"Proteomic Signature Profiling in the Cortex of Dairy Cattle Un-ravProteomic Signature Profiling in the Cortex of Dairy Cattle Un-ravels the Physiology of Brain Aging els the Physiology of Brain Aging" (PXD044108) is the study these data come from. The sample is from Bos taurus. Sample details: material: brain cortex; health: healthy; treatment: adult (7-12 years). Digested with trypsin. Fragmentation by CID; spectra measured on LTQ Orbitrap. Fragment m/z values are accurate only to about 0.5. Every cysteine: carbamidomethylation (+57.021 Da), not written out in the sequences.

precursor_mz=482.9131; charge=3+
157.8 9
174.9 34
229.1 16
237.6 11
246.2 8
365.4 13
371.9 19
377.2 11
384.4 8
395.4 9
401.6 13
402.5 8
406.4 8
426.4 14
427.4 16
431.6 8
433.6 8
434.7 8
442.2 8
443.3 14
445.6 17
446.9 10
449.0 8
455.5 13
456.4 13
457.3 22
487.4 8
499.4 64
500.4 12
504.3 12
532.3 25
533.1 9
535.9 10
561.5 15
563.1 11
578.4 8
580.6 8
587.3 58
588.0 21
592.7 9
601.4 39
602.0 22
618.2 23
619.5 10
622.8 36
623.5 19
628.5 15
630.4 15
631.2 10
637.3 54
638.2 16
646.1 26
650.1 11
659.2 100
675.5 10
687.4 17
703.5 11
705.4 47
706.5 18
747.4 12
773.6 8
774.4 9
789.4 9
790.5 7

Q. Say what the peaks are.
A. 174.9: y1 +R, 246.2: y2 +A, 377.2: y3 +M, 561.5: y5 +SP, 618.2: y6 +G, 705.4: y7 +S, 532.3: y10(2+) +DSR, 384.4: b4, 499.4: b5 +D, 371.9: b7(2+) +SR, 487.4: b10(2+) +SGS, 535.9: b11(2+) +P, 601.4: b12(2+) +M, 637.3: b13(2+) +A, 500.4: b5 iso1, 706.5: y7 iso1

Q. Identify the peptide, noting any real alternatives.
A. LGGRDSRSGSPMAR (prob. 0.99)

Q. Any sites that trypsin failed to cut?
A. 2 in total, after R4 and R7.

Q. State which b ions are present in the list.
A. b4, b5, b7, b10, b11, b12 and b13.

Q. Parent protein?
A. Myelin basic protein (MBP, P02687), residues 155 to 168.